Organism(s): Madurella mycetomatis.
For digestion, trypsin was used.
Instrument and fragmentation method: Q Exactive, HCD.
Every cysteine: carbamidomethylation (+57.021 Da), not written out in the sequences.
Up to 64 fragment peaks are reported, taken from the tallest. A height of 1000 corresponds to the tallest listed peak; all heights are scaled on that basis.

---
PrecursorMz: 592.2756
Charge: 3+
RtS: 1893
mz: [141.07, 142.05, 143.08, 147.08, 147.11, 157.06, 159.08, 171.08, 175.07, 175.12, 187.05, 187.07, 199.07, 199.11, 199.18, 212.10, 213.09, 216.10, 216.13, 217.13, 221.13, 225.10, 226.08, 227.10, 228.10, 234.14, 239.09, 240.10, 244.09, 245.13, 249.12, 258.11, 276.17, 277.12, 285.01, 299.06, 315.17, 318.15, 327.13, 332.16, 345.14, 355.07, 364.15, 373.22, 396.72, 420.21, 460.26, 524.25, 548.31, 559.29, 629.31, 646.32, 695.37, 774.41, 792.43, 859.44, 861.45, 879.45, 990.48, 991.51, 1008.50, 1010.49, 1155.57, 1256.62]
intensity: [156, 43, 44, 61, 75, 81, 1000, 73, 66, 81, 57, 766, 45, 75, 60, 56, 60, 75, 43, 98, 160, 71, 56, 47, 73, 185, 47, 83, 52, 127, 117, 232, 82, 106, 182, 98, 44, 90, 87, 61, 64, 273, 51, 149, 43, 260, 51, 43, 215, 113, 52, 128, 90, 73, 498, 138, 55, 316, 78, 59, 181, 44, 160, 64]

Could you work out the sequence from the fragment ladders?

The uncharged mass of the precursor at m/z 592.2756 (3+) is 1773.805 Da.

y fragments, read from the C-terminus, starting with one water and one proton (19.018):
y1 147.11: +128.09 = K
y2 234.14: +87.03 = S
y 420.21: +186.07 = tentatively W, or A + D, or E + G, order unknown
y 548.31: +128.10 = K
y 695.37: +147.06 = F
y 792.43: +97.06 = P
y 879.45: +87.02 = S
y 1008.50: +129.05 = E
y 1155.57: +147.07 = F
y 1256.62: +101.05 = T
Remainder from the last y ion to MH+: 518.19 = a stretch of undetermined residues

From a start of one proton (1.007), the b ions read from the N-terminal end:
b 187.07: +186.06 = tentatively W, or A + D, or E + G, order unknown
b 258.11: +71.04 = A
b 345.14: +87.03 = S

Across the two ladders, b 345.14 to the complement of y 1256.62: 174.06 = possibly S + S

What the steps support is (186.06 Da)AS(174.06 Da)TFESPFK(186.07 Da)SK; they leave the rest open.

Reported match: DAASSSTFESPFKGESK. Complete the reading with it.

186.06 Da is DA, whose residues add up to 186.064.
174.06 Da is SS, whose residues add up to 174.064.
186.07 Da is GE, whose residues add up to 186.064.
The whole peptide comes to 1773.806 Da, against 1773.805 measured.

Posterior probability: 99%
Assignments: 143.08 [int(AA)], 147.08 [int(SS-CO)], 147.11 [y(1)+], 157.06 [int(SS-H2O)], 159.08 [a(2)+], 175.07 [int(SS)], 187.07 [b(2)+], 216.13 [y(2)-H2O+], 217.13 [int(PF-CO)], 221.13 [int(TF-CO)], 234.14 [y(2)+], 240.10 [b(3)-H2O+], 245.13 [int(PF)], 249.12 [int(TF)], 258.11 [b(3)+], 276.17 [int(FK)], 277.12 [int(FE)], 315.17 [int(KGE)], 327.13 [b(4)-H2O+], 332.16 [int(SPF)], 345.14 [b(4)+], 364.15 [int(FES)], 373.22 [int(PFK)], 396.72 [y(7)++], 420.21 [y(4)+], 460.26 [int(SPFK)], 548.31 [y(5)+], 559.29 [int(PFKGE)], 646.32 [int(PFKGES)], 695.37 [y(6)+], 774.41 [y(7)-H2O+], 792.43 [y(7)+], 861.45 [y(8)-H2O+], 879.45 [y(8)+], 990.48 [y(9)-H2O+], 1008.50 [y(9)+], 1155.57 [y(10)+], 1256.62 [y(11)+]